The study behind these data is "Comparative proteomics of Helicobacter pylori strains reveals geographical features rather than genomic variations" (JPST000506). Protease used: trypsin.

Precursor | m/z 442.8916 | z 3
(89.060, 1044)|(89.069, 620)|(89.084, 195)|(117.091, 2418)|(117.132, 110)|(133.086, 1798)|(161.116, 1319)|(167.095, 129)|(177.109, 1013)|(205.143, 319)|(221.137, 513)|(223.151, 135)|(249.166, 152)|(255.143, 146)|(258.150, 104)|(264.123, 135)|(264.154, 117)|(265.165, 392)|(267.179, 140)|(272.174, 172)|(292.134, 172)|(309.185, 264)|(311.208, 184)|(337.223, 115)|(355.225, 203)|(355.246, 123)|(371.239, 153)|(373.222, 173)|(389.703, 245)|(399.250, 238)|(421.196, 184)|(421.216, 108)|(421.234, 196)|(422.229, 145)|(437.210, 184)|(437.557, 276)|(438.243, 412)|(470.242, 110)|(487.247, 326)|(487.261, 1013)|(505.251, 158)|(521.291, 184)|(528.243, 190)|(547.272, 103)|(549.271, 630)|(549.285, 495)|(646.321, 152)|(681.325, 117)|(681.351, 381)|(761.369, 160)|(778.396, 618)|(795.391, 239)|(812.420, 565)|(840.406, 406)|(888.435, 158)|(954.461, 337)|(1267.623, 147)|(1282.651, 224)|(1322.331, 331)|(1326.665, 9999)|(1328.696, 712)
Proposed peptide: RTYQPH(+57.02)NTPR
Posterior probability: 90%
Mods: carbamidomethylation on H6 | Formula: C56H87N21O17 | Monoisotopic mass: 1325.6589 Da | Matched intensity: 48% | Bonds covered: 6 of 9 | From protein: Large ribosomal subunit protein bL34 (rpmH, P66246) | Taxon: Helicobacter pylori
Explained peaks: 255.143 (y2-NH3), 272.174 (y2), 373.222 (y3), 389.703 (y6^2), 421.216 (b3), 437.210 (prec-NH3^3), 470.242 (y4-NH3), 487.261 (y4), 549.285 (b4), 646.321 (b5), 681.351 (y5), 761.369 (y6-NH3), 778.396 (y6), 812.420 (a6), 840.406 (b6), 888.435 (y7-H2O), 954.461 (b7), 1326.665 (prec)